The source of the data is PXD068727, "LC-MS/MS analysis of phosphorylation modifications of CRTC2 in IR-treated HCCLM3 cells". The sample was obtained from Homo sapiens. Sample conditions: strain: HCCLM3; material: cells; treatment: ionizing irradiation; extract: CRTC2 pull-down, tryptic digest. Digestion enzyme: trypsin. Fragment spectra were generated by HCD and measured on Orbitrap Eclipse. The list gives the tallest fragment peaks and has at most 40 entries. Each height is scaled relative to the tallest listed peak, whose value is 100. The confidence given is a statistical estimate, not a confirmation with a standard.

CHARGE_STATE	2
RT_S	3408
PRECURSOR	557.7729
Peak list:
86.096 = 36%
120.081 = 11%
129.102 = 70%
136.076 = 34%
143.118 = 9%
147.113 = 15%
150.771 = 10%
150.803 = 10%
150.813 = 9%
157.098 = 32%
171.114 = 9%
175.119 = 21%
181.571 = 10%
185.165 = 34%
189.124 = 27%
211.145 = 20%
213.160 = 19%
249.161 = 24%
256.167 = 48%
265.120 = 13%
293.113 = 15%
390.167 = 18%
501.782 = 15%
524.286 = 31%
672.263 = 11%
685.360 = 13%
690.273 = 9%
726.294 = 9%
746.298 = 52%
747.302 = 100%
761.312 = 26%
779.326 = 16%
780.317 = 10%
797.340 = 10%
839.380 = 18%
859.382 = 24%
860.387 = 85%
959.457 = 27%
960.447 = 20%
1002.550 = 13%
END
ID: GVVLC(+119.00)TFTR (good, 90%)
PTMs: cysteinylation on C5; Elemental formula: C47H79N13O14S2; Monoisotopic mass: 1113.5311 Da; Precursor mass error: +0.1 ppm; Share of listed intensity explained: 35%; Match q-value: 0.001; Protein: Small ribosomal subunit protein uS12m (MRPS12, O15235); Residues: 60-68; Observed mass: 1113.531 Da
Assignments:
175.119: y1
524.286: y4
746.298: y5
859.382: y6
157.098: b2
256.167: b3
839.380: b7
129.102: a2
86.096: Imm-L/I
120.081: Imm-F